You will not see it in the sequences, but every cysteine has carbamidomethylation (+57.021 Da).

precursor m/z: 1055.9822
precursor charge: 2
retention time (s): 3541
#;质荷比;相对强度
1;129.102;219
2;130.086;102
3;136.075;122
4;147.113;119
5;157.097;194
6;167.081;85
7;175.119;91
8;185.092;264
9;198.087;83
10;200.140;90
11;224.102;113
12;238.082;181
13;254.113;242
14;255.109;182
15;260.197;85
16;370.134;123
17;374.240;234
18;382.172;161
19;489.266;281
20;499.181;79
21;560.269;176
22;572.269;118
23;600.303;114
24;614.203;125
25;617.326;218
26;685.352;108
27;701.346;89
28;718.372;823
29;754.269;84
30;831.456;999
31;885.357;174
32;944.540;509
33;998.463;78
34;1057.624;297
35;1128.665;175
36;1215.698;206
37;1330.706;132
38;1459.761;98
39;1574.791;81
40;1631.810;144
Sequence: SPS(+79.97)QGDEDSALILTQDNLK
Posterior probability: 0.85
Could also be: S(+79.97)PSQGDEDSALILTQDNLK 0.10
Mods: phosphorylation on S3
Formula: C84H140N23O38P
Mass error: +1.5 ppm
Bond coverage: 15 of 18
Source protein: Phosphatidylinositol-3-phosphate phosphatase MTMR7 (Mtmr7, Q9Z2C9)
Residues: 593-611
Organism: Mus musculus
Order taken from the database: S1-P2, S3-Q4, E7-D8
Explained peaks for the first candidate: 129.102 [y1-H2O]; 130.086 [y1-NH3]; 147.113 [y1]; 157.097 [a2]; 167.081 [b2-H2O]; 185.092 [b2]; 254.113 [b3-H3PO4]; 260.197 [y2]; 374.240 [y3]; 382.172 [b4-H3PO4]; 489.266 [y4]; 600.303 [y5-NH3]; 617.326 [y5]; 701.346 [y6-NH3]; 718.372 [y6]; 831.456 [y7]; 944.540 [y8]; 1057.624 [y9]; 1128.665 [y10]; 1215.698 [y11]; 1459.761 [y13]; 1574.791 [y14]; 1631.810 [y15]

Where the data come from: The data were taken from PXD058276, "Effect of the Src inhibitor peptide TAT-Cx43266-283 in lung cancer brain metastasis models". Biological source: Mus musculus. The sample: extract: phosphopeptides (titanium dioxide enrichment). The protease used was trypsin. Run on Q Exactive.